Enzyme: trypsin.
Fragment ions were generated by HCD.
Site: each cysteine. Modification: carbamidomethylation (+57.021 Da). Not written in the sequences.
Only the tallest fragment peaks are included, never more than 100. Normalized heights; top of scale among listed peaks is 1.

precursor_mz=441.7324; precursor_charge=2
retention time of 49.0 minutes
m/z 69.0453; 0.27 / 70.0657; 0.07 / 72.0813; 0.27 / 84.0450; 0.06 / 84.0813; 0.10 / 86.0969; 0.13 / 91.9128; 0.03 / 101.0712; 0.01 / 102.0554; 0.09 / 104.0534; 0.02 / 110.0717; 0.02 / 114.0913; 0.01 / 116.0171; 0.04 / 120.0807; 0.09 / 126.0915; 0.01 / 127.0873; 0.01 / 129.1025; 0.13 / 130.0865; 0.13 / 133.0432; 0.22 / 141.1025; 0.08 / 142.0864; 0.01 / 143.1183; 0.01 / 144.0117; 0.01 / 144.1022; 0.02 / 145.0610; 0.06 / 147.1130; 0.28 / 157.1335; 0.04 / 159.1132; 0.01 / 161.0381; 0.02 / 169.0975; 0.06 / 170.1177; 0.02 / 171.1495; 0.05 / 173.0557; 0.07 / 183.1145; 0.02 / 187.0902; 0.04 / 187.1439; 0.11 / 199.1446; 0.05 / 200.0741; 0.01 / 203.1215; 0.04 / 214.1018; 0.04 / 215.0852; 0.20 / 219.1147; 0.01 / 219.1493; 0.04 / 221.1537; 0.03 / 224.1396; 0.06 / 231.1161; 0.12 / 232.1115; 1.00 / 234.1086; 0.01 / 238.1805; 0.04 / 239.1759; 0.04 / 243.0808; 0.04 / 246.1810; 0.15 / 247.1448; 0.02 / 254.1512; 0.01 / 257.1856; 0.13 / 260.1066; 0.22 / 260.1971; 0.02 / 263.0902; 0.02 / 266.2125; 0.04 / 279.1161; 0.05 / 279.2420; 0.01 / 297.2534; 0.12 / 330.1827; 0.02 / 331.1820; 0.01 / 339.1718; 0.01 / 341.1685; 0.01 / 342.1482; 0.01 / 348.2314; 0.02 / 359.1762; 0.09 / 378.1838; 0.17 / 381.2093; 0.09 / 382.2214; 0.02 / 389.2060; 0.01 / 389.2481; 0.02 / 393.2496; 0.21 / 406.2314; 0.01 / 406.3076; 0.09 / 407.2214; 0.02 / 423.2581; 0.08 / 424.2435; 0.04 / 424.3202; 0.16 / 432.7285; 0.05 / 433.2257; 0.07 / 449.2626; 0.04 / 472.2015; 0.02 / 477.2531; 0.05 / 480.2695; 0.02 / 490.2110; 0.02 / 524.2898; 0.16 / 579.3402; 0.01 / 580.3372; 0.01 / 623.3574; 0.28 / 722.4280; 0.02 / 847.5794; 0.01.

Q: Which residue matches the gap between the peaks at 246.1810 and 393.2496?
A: The match is phenylalanine (F): gap 147.0686, residue mass 147.0684.

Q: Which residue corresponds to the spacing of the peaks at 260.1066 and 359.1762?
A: Peak-to-peak difference 99.0696; matches valine (V), residue mass 99.0684.

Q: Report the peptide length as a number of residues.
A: 7 residues long.

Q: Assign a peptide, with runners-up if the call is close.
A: CVVMFVK
Estimated probability: 0.99
Alternative assignments: none close

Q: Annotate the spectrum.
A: 72.0813 imm V, 84.0813 imm K-NH3, 104.0534 imm M, 120.0807 imm F, 129.1025 y1-H2O, 130.0865 y1-NH3, 133.0432 a1, 147.1130 y1, 171.1495 int VV-CO, 199.1446 int VV, 203.1215 int VM-CO, 219.1493 int FV-CO, 231.1161 int VM, 232.1115 a2, 246.1810 y2, 247.1448 int FV, 260.1066 b2, 279.1161 int MF, 330.1827 int VVM, 331.1820 a3, 341.1685 b3-H2O, 359.1762 b3, 378.1838 int VMF, 393.2496 y3, 432.7285 precursor-H2O(2+), 472.2015 b4-H2O, 477.2531 int VVMF, 490.2110 b4, 524.2898 y4, 623.3574 y5, 722.4280 y6